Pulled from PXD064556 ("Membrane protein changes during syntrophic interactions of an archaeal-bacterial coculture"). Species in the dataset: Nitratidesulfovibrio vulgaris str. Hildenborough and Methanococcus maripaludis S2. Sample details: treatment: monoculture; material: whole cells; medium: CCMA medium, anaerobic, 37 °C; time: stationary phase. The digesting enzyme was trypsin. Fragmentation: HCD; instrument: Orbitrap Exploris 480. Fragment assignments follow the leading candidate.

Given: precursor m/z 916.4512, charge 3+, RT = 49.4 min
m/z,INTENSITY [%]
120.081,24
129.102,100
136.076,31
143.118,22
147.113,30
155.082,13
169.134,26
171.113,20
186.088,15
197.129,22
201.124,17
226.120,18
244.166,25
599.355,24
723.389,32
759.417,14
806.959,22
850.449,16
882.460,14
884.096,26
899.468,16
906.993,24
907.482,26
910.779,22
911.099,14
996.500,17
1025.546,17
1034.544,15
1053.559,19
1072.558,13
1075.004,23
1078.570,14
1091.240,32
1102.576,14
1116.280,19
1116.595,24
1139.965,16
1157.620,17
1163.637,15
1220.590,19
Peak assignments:
120.081 Imm-F
129.102 y1-H2O
136.076 Imm-Y
147.113 y1
201.124 y2-NH3
599.355 y6
723.389 y13++
884.096 y23+++
910.779 precursor-NH3+++
1075.004 b18++
1220.590 y21++
Rank 1: PPLEEMDFVEDYARDLVEPLNGAK
Chance of being right: 0.60
Alternative assignments: none close
Precursor neutral mass: 2746.332 Da